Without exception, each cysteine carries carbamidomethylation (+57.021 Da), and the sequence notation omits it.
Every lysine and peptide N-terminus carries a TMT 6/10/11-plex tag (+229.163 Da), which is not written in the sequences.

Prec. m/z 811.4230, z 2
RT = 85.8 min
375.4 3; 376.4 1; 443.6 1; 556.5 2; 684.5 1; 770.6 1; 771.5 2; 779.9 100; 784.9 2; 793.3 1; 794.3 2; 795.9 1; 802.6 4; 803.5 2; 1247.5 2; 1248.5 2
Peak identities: 375.4 (y3), 556.5 (b4), 684.5 (b5), 802.6 (p-H2O^2+)
Likeliest peptide: AAAIQTM[+15.9949]SLDAER (fairly confident)
Modifications: oxidation on M7 | Elemental formula: C64[13C]4H117N18[15N]O24S | Precursor mass error: -1.8 ppm | Share of listed intensity explained: 8% | Bond coverage: 3 of 12 | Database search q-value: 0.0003 | Protein match: Semaphorin-7A (SEMA7A, O75326) | Position in protein: 462-474 | Taxon: Homo sapiens | Residues whose order the peaks leave open: A1-I4, T6-D10, A11-R13

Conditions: Sample: Homo sapiens. Sample details: extract: streptavidin enrichment of proximity-biotinylated plasma membrane proteins. Digest: trypsin. Fragmentation: CID; instrument: Orbitrap Fusion Lumos. Fragment m/z values are accurate only to about 0.5.